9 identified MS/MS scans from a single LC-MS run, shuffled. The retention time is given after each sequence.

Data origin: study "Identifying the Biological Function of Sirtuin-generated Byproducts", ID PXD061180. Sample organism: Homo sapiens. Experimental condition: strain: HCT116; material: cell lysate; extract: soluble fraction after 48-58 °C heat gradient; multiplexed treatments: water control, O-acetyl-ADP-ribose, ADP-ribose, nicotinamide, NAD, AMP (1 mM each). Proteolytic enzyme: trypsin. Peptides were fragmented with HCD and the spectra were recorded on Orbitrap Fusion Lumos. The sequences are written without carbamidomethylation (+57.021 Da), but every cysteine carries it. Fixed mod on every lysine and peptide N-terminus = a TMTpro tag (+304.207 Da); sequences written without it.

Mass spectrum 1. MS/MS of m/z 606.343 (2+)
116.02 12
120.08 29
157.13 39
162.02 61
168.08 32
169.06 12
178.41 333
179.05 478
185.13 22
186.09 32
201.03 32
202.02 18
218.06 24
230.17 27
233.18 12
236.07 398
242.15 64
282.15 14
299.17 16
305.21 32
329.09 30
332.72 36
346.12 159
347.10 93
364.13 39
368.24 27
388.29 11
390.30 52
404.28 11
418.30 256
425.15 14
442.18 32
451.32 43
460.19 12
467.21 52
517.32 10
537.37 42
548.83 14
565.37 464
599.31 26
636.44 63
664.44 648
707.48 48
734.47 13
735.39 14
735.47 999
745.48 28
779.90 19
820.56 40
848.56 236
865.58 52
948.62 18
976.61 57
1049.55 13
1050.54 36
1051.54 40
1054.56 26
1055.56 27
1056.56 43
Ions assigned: 120.08 is imm F, 157.13 is int AL-CO, 179.05 is y1, 185.13 is int AL, 186.09 is int QG, 218.06 is y2-H2O, 236.07 is y2, 242.15 is int LQ, 299.17 is int LQG, 305.21 is whole tag, 346.12 is y3-H2O, 347.10 is y3-NH3, 364.13 is y3, 390.30 is a1, 418.30 is b1, 460.19 is y4-NH3, 537.37 is a2, 565.37 is b2, 636.44 is a3, 664.44 is b3, 707.48 is a4, 735.47 is b4, 820.56 is a5, 848.56 is b5, 948.62 is a6, 976.61 is b6
Assignment: LFVALQGC
Chance of being right: 99%
Elution time: 81.3 minutes

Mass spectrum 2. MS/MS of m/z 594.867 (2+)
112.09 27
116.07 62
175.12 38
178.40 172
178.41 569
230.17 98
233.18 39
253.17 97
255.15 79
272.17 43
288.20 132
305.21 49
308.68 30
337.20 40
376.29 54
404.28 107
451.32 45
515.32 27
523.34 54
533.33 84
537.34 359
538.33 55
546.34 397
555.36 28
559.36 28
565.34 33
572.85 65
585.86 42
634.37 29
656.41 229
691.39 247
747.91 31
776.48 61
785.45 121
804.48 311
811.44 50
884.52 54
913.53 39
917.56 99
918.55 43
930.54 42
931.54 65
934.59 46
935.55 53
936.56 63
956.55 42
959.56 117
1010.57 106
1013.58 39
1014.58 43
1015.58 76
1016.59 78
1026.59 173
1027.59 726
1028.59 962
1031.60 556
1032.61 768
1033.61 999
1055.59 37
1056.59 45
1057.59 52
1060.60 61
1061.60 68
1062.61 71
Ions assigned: 112.09 is imm R-NH3, 116.07 is y1, 255.15 is y2-NH3, 272.17 is y2, 305.21 is whole tag, 376.29 is a1, 404.28 is b1, 533.33 is b2, 537.34 is b7++, 555.36 is y5, 585.86 is precursor-H2O++, 634.37 is b3, 656.41 is y6, 691.39 is b4, 776.48 is a5, 785.45 is y7, 804.48 is b5, 917.56 is b6
Assignment: VETGILRP
Chance of being right: 99%
Elution time: 32.4 minutes

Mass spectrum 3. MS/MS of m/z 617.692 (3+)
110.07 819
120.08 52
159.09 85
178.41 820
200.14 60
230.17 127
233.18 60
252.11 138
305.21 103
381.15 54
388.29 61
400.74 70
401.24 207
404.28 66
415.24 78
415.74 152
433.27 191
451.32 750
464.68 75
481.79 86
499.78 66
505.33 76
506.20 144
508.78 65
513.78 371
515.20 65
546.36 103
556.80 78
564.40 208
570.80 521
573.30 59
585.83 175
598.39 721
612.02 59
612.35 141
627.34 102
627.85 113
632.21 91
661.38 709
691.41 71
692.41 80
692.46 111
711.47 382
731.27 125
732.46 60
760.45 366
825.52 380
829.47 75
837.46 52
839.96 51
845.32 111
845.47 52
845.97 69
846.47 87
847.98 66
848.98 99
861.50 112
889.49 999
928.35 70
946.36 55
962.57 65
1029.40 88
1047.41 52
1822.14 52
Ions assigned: 110.07 is imm H, 120.08 is imm F, 252.11 is int HN, 305.21 is whole tag, 381.15 is int EHN, 433.27 is b1, 451.32 is y1, 481.79 is y5++, 513.78 is b6++, 546.36 is b2, 570.80 is b7++, 598.39 is y2, 612.02 is precursor-NH3+++, 627.34 is b8++, 627.85 is b8++ 13C, 661.38 is b3, 711.47 is y3, 732.46 is a4, 760.45 is b4, 825.52 is y4, 861.50 is a5, 889.49 is b5, 962.57 is y5
Assignment: QLDVEHNLFK
Chance of being right: 99%
Elution time: 49.1 minutes

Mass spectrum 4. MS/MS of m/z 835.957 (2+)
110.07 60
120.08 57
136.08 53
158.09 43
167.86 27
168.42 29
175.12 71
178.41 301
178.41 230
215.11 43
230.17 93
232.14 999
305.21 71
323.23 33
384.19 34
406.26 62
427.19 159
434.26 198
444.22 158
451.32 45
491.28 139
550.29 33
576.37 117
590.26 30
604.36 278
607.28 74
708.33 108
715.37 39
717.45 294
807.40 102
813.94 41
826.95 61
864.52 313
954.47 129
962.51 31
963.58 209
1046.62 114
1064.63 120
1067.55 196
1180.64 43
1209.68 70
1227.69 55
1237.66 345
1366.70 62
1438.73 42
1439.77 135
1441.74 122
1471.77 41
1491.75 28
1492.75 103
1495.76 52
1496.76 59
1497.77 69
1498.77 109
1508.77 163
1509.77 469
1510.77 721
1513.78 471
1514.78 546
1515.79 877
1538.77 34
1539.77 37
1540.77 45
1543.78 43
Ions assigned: 120.08 is imm F, 136.08 is imm Y, 158.09 is y1-NH3, 175.12 is y1, 215.11 is y2-NH3, 232.14 is y2, 305.21 is whole tag, 406.26 is a1, 427.19 is y4-NH3, 434.26 is b1, 444.22 is y4, 491.28 is b2, 576.37 is a3, 590.26 is y5-NH3, 604.36 is b3, 607.28 is y5, 708.33 is y6, 717.45 is b4, 807.40 is y7, 826.95 is precursor-H2O++, 864.52 is b5, 954.47 is y8, 963.58 is b6, 1046.62 is b7-H2O, 1064.63 is b7, 1067.55 is y9, 1180.64 is y10, 1209.68 is b8-H2O, 1227.69 is b8, 1237.66 is y11, 1439.77 is b10
Assignment: EGILFVTYPDGR
Chance of being right: 99%
Elution time: 67.6 minutes

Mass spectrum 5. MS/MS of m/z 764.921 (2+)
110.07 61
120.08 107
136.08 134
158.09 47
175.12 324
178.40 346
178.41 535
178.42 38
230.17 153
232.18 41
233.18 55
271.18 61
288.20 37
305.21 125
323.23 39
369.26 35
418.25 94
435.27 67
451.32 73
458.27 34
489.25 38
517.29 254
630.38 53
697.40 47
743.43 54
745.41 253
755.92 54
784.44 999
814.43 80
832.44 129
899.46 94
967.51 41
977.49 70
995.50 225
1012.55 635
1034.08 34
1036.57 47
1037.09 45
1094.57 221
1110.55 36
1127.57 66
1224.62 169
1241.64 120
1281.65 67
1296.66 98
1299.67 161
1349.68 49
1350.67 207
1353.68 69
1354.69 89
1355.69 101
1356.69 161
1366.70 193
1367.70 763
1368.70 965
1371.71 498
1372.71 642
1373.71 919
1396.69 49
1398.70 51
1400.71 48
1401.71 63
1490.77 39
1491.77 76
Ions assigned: 120.08 is imm F, 136.08 is imm Y, 158.09 is y1-NH3, 175.12 is y1, 271.18 is y2-NH3, 288.20 is y2, 305.21 is whole tag, 418.25 is y3-NH3, 435.27 is y3, 517.29 is b2, 630.38 is b3, 697.40 is y5, 745.41 is b4, 755.92 is precursor-H2O++, 784.44 is y6, 814.43 is b5-H2O, 832.44 is b5, 899.46 is y7, 967.51 is a6, 977.49 is b6-H2O, 995.50 is b6, 1012.55 is y8, 1094.57 is b7, 1110.55 is y9-NH3, 1127.57 is y9, 1241.64 is b8
Assignment: PDLDSYVFLR
Chance of being right: 99%
Elution time: 72.3 minutes

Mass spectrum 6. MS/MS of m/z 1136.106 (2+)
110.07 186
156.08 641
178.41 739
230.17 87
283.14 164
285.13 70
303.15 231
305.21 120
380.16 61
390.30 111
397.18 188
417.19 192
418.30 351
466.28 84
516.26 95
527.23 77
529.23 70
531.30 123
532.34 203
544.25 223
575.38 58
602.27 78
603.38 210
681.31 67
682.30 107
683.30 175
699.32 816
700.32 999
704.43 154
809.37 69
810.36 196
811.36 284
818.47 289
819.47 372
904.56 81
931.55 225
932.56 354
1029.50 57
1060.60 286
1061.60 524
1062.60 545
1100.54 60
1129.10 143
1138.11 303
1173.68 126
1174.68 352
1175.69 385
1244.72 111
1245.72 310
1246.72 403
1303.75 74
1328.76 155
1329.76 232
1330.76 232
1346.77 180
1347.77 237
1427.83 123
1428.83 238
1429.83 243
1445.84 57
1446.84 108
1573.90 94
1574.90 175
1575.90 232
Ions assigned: 110.07 is imm H, 156.08 is y1, 283.14 is int QPG, 285.13 is y2-H2O, 303.15 is y2, 305.21 is whole tag, 390.30 is a1, 397.18 is int PGQN, 417.19 is y3, 418.30 is b1, 532.34 is b2, 544.25 is int PGQNF, 575.38 is a3, 602.27 is y5, 603.38 is b3, 682.30 is y6-NH3, 699.32 is y6, 704.43 is b4, 818.47 is b5, 931.55 is b6, 1060.60 is b7, 1173.68 is b8, 1244.72 is b9
Assignment: LNATNIELATVQPGQNFH
Chance of being right: 99%
Elution time: 64.0 minutes

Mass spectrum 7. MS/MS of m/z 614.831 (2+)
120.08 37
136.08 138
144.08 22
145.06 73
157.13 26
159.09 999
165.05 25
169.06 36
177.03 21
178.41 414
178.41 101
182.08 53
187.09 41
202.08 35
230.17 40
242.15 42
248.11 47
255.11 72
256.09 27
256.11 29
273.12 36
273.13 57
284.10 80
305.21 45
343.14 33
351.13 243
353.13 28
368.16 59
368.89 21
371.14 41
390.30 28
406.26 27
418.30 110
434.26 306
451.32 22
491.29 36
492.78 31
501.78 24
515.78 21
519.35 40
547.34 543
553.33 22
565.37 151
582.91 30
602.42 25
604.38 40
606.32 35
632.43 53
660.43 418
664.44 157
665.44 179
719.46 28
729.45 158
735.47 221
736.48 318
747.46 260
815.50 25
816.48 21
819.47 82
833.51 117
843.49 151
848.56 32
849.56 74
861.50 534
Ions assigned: 136.08 is imm Y, 159.09 is imm W, 182.08 is y1, 202.08 is int SN, 305.21 is whole tag, 368.16 is y2, 406.26 is a1, 434.26 is b1, 519.35 is a2, 547.34 is b2, 606.32 is precursor-NH3++, 632.43 is a3, 660.43 is b3, 719.46 is a4, 729.45 is b4-H2O, 747.46 is b4, 833.51 is a5, 843.49 is b5-H2O, 861.50 is b5
Assignment: ELLSNWY
Chance of being right: 99%
Elution time: 77.2 minutes

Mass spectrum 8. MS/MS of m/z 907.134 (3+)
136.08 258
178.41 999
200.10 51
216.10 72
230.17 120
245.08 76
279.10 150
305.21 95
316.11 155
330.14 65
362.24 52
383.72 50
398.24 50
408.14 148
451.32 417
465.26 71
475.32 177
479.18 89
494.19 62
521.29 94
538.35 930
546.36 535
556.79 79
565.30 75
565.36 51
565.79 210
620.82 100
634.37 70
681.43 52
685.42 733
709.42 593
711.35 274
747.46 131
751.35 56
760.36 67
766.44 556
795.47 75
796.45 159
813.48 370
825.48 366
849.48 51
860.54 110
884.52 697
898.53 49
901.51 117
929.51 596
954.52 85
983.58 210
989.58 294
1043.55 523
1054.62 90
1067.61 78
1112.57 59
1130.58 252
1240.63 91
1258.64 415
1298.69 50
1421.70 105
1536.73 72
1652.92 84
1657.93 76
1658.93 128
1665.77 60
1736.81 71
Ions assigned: 136.08 is imm Y, 200.10 is int AQ, 216.10 is int SQ, 245.08 is int DE, 279.10 is int YD, 305.21 is whole tag, 316.11 is int DEA, 330.14 is int NSQ, 362.24 is b1, 398.24 is y4-H2O++, 408.14 is int YDE, 451.32 is y1, 475.32 is b2, 479.18 is int YDEA, 494.19 is int SQYD, 538.35 is y2, 546.36 is b3, 681.43 is a4, 685.42 is y3, 709.42 is b4, 766.44 is b5, 795.47 is y4-H2O, 796.45 is y4-NH3, 813.48 is y4, 884.52 is y5, 901.51 is a6, 929.51 is b6, 983.58 is y6, 1043.55 is b7, 1054.62 is y7, 1112.57 is b8-H2O, 1130.58 is b8, 1240.63 is b9-H2O, 1258.64 is b9, 1298.69 is y9, 1421.70 is b10, 1536.73 is b11, 1665.77 is b12, 1736.81 is b13
Assignment: GLAYGYNSQYDEAVAQFSK
Chance of being right: 99%
Elution time: 62.9 minutes

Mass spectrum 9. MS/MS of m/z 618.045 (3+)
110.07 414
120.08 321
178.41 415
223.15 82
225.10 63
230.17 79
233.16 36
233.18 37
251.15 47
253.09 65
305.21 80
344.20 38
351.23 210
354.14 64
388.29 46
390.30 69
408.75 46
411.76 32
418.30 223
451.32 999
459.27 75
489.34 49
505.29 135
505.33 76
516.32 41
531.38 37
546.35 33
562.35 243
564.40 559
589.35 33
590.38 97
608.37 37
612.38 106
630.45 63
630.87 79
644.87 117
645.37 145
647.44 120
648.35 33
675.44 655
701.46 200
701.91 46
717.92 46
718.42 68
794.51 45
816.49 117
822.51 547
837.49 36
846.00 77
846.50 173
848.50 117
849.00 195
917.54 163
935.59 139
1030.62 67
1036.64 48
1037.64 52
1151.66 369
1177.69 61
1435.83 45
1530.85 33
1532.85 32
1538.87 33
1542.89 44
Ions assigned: 110.07 is imm H, 120.08 is imm F, 223.15 is int HI-CO, 225.10 is int N[Deamidated]H-CO, 251.15 is int HI, 253.09 is int N[Deamidated]H, 305.21 is whole tag, 351.23 is y3++, 354.14 is int TN[Deamidated]H, 390.30 is a1, 408.75 is y4++, 418.30 is b1, 451.32 is y1, 459.27 is y5++, 505.33 is b2, 562.35 is b3, 564.40 is y2, 589.35 is y7++, 644.87 is b9++, 645.37 is b9++ 13C, 647.44 is a4, 675.44 is b4, 701.46 is y3, 717.92 is y10++, 718.42 is y10++ 13C, 794.51 is a5, 816.49 is y4, 822.51 is b5, 917.54 is y5, 935.59 is b6, 1030.62 is y6, 1036.64 is b7, 1037.64 is b7 13C, 1151.66 is b8, 1177.69 is y7
Assignment: ISGIFLTN[Deamidated]HIK
Chance of being right: 99%
Elution time: 72.6 minutes